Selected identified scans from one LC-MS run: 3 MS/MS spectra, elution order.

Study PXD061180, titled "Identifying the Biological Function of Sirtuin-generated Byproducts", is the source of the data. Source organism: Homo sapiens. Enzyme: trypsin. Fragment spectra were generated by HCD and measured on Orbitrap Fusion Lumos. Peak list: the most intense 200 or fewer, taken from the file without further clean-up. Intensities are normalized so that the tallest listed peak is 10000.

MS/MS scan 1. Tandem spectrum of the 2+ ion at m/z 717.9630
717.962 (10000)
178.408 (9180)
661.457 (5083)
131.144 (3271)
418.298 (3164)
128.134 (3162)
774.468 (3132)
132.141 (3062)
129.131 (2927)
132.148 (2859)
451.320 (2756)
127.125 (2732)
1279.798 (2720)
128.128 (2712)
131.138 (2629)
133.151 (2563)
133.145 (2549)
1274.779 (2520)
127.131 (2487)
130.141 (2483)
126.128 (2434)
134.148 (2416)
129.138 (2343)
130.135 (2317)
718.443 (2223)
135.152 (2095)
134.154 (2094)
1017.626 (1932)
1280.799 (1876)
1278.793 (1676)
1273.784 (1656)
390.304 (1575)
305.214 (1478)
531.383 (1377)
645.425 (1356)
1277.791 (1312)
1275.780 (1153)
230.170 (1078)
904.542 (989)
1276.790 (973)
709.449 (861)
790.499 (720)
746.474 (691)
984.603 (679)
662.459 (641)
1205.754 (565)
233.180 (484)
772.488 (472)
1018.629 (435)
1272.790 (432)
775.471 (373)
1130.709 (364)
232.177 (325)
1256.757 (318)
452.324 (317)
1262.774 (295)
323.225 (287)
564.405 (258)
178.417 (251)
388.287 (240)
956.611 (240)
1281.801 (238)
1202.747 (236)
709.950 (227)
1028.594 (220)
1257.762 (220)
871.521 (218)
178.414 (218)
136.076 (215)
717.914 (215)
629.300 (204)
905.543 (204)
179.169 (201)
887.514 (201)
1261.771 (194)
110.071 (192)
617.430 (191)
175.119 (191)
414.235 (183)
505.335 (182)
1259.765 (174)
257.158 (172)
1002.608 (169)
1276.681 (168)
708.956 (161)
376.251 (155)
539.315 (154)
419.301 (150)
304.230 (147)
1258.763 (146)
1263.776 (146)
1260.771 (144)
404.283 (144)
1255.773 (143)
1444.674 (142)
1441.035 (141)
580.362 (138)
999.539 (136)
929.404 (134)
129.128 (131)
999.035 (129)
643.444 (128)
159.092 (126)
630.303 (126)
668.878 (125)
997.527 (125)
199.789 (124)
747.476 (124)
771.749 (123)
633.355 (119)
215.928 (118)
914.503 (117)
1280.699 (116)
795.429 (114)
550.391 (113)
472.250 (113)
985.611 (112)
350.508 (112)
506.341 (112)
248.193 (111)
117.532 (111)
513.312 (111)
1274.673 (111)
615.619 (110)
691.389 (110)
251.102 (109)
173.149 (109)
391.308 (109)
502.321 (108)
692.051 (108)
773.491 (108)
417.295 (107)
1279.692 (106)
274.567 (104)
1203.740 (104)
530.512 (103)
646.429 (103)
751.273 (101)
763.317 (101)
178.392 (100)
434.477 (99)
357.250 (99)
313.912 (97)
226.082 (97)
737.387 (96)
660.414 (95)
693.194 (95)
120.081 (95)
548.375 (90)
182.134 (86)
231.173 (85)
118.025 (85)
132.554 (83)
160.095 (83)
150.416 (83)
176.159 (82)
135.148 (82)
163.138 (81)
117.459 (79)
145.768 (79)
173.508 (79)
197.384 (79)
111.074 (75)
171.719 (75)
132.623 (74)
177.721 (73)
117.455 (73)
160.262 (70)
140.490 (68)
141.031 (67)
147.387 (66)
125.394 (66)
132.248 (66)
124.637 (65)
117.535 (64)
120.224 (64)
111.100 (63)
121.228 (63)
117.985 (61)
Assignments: 126.128 is reporter ion, 127.125 is reporter ion, 127.131 is reporter ion, 128.128 is reporter ion, 128.134 is reporter ion, 129.128 is reporter ion, 129.131 is reporter ion, 129.138 is reporter ion, 130.135 is reporter ion, 130.141 is reporter ion, 131.138 is reporter ion, 131.144 is reporter ion, 132.141 is reporter ion, 132.148 is reporter ion, 133.145 is reporter ion, 133.151 is reporter ion, 134.148 is reporter ion, 134.154 is reporter ion, 135.148 is reporter ion, 135.152 is reporter ion, 305.214 is cleaved tag, 390.304 is a1, 391.308 is a1 iso1, 418.298 is b1, 419.301 is b1 iso1, 451.320 is y1, 452.324 is y1 iso1, 531.383 is b2, 564.405 is y2, 617.430 is a3, 643.444 is y3-H2O, 645.425 is b3, 646.429 is b3 iso1, 661.457 is y3, 662.459 is y3 iso1, 708.956 is precursor-H2O++, 709.449 is precursor-NH3++, 709.950 is precursor-NH3++ iso1, 717.962 is precursor++, 746.474 is a4, 747.476 is a4 iso1, 772.488 is y4-H2O, 773.491 is y4-H2O iso1, 774.468 is b4, 775.471 is b4 iso1, 790.499 is y4, 871.521 is b5, 887.514 is y5-NH3, 904.542 is y5, 905.543 is y5 iso1, 956.611 is a6, 984.603 is b6, 985.611 is b6 iso1, 1017.626 is y6, 1018.629 is y6 iso1
ID: [TMTpro]-ILNEPLK[TMTpro] (0.99)
Mods: a TMTpro tag on the N-terminus and a TMTpro tag on K7
Molecular formula: C54[13C]14H117N11[15N]4O17
Theoretical neutral mass: 1433.9103 Da
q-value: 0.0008
Protein match: Small ribosomal subunit protein uS2m (MRPS2, Q9Y399)
Residues: 62-68
Organism: Homo sapiens
Neutral mass: 1433.911 Da
Order not shown by the fragments: none

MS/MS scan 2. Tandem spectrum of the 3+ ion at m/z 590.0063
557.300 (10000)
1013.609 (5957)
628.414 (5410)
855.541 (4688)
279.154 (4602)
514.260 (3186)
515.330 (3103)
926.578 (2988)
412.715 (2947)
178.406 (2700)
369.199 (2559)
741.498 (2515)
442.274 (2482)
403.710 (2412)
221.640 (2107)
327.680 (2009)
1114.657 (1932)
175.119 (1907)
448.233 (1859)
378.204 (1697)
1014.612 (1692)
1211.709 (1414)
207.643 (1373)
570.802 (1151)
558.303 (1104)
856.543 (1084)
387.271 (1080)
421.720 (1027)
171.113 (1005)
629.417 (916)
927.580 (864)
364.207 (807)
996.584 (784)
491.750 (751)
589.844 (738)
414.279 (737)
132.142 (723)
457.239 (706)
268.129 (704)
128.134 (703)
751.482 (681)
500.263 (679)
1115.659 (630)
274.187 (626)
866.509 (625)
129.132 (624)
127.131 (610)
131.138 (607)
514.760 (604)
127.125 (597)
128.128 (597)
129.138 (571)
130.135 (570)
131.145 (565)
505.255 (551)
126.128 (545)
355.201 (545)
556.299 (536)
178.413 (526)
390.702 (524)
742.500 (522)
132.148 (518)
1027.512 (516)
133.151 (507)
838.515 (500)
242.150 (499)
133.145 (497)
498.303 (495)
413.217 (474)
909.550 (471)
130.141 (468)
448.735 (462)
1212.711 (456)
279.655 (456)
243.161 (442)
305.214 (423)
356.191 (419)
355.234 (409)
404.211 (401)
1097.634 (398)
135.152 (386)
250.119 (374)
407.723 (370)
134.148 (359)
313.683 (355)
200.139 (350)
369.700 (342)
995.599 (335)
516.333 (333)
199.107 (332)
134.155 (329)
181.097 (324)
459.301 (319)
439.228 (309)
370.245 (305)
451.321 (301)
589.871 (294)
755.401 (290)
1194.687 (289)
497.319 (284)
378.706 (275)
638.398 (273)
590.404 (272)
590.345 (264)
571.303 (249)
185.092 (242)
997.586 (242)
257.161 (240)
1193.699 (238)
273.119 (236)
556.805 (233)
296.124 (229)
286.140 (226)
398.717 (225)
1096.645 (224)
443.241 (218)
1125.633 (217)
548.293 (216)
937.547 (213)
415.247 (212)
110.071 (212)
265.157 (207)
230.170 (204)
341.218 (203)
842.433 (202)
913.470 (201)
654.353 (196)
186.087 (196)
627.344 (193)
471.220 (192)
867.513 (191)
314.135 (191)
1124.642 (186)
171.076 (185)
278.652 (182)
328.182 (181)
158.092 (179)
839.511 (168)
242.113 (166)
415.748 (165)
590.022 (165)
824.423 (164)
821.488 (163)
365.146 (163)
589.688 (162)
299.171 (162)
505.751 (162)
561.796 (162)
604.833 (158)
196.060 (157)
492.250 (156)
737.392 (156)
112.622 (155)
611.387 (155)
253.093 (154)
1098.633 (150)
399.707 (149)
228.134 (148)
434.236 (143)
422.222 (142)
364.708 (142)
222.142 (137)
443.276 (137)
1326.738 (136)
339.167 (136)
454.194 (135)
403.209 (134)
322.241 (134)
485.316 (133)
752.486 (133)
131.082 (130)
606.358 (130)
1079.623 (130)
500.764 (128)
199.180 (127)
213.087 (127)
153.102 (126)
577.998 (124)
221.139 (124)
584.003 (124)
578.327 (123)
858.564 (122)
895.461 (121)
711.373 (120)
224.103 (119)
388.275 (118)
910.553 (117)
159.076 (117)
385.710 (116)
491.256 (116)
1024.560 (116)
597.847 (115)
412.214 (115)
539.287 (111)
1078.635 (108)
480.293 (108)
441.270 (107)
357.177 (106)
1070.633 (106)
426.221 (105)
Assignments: 110.071 is imm H, 126.128 is reporter ion, 127.125 is reporter ion, 127.131 is reporter ion, 128.128 is reporter ion, 128.134 is reporter ion, 129.132 is reporter ion, 129.138 is reporter ion, 130.135 is reporter ion, 130.141 is reporter ion, 131.082 is int(SA-CO), 131.138 is reporter ion, 131.145 is reporter ion, 132.142 is reporter ion, 132.148 is reporter ion, 133.145 is reporter ion, 133.151 is reporter ion, 134.148 is reporter ion, 134.155 is reporter ion, 135.152 is reporter ion, 158.092 is y1-NH3, 159.076 is int(SA), 171.113 is int(PT-CO), 175.119 is y1, 181.097 is int(PT-H2O), 185.092 is int(DP-CO), 186.087 is int(AN), 199.107 is int(PT), 200.139 is int(NL-CO), 213.087 is int(DP), 221.640 is b1++, 222.142 is b1++ iso1, 228.134 is int(NL), 242.150 is int(LQ), 257.161 is y2-NH3, 268.129 is int(PTS-H2O), 273.119 is int(SAN), 274.187 is y2, 279.154 is b2++, 279.655 is b2++ iso1, 286.140 is int(PTS), 296.124 is int(DPT-H2O), 299.171 is int(ANL), 305.214 is cleaved tag, 314.135 is int(DPT), 327.680 is b3++, 328.182 is b3++ iso1, 341.218 is int(NLL), 355.234 is int(LLQ), 357.177 is int(PTSA), 369.199 is b4-H2O++, 369.700 is b4-H2O++ iso1, 370.245 is y3-NH3, 378.204 is b4++, 378.706 is b4++ iso1, 387.271 is y3, 388.275 is y3 iso1, 412.715 is b5-H2O++, 413.217 is b5-H2O++ iso1, 414.279 is a1, 421.720 is b5++, 422.222 is b5++ iso1, 442.274 is b1, 443.276 is b1 iso1, 448.233 is b6-H2O++, 448.735 is b6-H2O++ iso1, 457.239 is b6++, 471.220 is int(PTSAN), 497.319 is y4-H2O, 498.303 is y4-NH3, 505.255 is b7-H2O++, 514.260 is b7++, 514.760 is b7++ iso1, 515.330 is y4, 516.333 is y4 iso1, 539.287 is b2-H2O, 557.300 is b2, 558.303 is b2 iso1, 561.796 is b8-H2O++, 570.802 is b8++, 571.303 is b8++ iso1, 584.003 is precursor-H2O+++, 597.847 is y11-NH3++, 606.358 is y11++, 611.387 is y5-NH3, 627.344 is b9++, 628.414 is y5, 629.417 is y5 iso1, 654.353 is b3, 737.392 is b4-H2O, 741.498 is y6, 742.500 is y6 iso1, 755.401 is b4, 824.423 is b5-H2O, 838.515 is y7-NH3, 839.511 is y7-NH3 iso1, 842.433 is b5, 855.541 is y7, 856.543 is y7 iso1, 895.461 is b6-H2O, 909.550 is y8-NH3, 910.553 is y8-NH3 iso1, 913.470 is b6, 926.578 is y8, 927.580 is y8 iso1, 995.599 is y9-H2O, 996.584 is y9-NH3, 997.586 is y9-NH3 iso1, 1013.609 is y9, 1014.612 is y9 iso1, 1027.512 is b7, 1096.645 is y10-H2O, 1097.634 is y10-NH3, 1098.633 is y10-NH3 iso1, 1114.657 is y10, 1115.659 is y10 iso1, 1193.699 is y11-H2O, 1194.687 is y11-NH3, 1211.709 is y11, 1212.711 is y11 iso1, 1326.738 is y12
ID: [TMTpro]-HDPTSANLLQLVR (0.99)
Mods: a TMTpro tag on the N-terminus
Molecular formula: C71[13C]7H131N21[15N]2O23
Theoretical neutral mass: 1766.9964 Da
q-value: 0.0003
Protein match: Serine/threonine-protein kinase D2 (PRKD2, Q9BZL6)
Residues: 98-110
Organism: Homo sapiens
Neutral mass: 1766.997 Da
Order not shown by the fragments: none

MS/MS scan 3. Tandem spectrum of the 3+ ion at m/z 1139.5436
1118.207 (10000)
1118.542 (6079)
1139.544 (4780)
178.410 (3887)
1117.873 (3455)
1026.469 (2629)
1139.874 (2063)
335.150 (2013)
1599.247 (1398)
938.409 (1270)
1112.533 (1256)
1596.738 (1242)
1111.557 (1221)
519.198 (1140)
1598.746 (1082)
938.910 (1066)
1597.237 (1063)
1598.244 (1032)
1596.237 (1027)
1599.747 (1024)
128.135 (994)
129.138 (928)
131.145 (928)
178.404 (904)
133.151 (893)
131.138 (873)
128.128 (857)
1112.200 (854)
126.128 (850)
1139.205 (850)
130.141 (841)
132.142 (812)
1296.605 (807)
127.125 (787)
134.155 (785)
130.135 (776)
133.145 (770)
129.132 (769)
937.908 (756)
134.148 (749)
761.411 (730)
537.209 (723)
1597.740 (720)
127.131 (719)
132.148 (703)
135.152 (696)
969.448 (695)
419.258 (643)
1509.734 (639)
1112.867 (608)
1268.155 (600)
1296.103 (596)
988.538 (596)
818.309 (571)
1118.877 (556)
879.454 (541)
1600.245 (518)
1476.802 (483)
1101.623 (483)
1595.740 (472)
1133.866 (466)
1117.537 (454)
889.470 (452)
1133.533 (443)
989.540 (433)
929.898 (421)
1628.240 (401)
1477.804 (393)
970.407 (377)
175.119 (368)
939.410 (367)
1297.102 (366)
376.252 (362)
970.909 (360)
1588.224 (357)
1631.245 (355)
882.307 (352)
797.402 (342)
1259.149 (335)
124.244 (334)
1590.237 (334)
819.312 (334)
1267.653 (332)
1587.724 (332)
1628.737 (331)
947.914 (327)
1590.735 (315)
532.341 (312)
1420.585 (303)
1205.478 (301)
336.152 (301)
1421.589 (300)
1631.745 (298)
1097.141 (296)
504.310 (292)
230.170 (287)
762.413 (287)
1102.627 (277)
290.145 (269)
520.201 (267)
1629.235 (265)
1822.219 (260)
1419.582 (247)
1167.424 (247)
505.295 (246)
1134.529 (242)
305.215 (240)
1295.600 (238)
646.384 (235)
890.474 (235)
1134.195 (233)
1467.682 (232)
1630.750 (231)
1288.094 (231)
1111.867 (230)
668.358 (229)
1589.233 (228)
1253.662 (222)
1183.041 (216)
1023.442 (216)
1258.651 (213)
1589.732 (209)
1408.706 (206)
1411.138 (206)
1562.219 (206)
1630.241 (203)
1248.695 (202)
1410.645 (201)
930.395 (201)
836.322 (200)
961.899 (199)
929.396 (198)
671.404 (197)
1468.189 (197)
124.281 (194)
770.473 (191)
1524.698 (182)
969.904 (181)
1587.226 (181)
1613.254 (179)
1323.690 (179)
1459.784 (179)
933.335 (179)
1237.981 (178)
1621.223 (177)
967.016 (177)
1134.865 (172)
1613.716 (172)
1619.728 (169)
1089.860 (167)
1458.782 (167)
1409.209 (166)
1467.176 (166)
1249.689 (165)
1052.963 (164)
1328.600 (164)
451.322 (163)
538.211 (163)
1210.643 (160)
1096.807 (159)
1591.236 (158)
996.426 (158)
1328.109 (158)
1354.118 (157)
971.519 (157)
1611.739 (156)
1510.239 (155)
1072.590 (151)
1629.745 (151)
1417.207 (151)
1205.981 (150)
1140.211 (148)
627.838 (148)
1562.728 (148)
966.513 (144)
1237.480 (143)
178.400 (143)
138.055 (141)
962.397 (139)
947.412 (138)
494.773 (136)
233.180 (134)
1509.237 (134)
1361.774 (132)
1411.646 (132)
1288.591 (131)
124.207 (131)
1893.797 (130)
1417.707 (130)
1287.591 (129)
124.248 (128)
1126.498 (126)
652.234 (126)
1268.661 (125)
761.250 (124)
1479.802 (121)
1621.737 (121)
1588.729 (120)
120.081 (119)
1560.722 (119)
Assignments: 120.081 is imm F, 126.128 is reporter ion, 127.125 is reporter ion, 127.131 is reporter ion, 128.128 is reporter ion, 128.135 is reporter ion, 129.132 is reporter ion, 129.138 is reporter ion, 130.135 is reporter ion, 130.141 is reporter ion, 131.138 is reporter ion, 131.145 is reporter ion, 132.142 is reporter ion, 132.148 is reporter ion, 133.145 is reporter ion, 133.151 is reporter ion, 134.148 is reporter ion, 134.155 is reporter ion, 135.152 is reporter ion, 175.119 is y1, 305.215 is cleaved tag, 335.150 is y2, 336.152 is y2 iso1, 419.258 is b1, 519.198 is y4-H2O, 520.201 is y4-H2O iso1, 532.341 is b2, 537.209 is y4, 538.211 is y4 iso1, 646.384 is b3, 652.234 is y5, 761.411 is b4, 762.413 is b4 iso1, 889.470 is b5, 890.474 is b5 iso1, 966.513 is b14++, 967.016 is b14++ iso1, 971.519 is b6-NH3, 988.538 is b6, 989.540 is b6 iso1, 1101.623 is b7, 1102.627 is b7 iso1, 1133.533 is precursor-H2O+++, 1133.866 is precursor-H2O+++ iso1, 1134.195 is precursor-H2O+++ iso2, 1134.529 is precursor-H2O+++ iso3, 1139.544 is precursor+++, 1139.874 is precursor+++ iso1, 1140.211 is precursor+++ iso2, 1248.695 is b8, 1249.689 is b8 iso1, 1258.651 is b19-NH3++, 1259.149 is b19-NH3++ iso1, 1361.774 is b9, 1458.782 is b10-H2O, 1459.784 is b10-NH3, 1476.802 is b10, 1477.804 is b10 iso1, 1613.254 is b25-NH3++
ID: [TMTpro]-NLNDQVLFIDQGNRPLFEDMTDSDC[Carbamidomethyl]R (0.99)
Mods: a TMTpro tag on the N-terminus and carbamidomethylation on C25
Molecular formula: C138[13C]7H227N39[15N]2O50S2
Theoretical neutral mass: 3415.6097 Da
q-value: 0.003
Protein match: Interleukin-18 (IL18, Q14116)
Residues: 50-75
Organism: Homo sapiens
Neutral mass: 3415.609 Da
Order not shown by the fragments: Q11-R14, P15-T21, S23-D24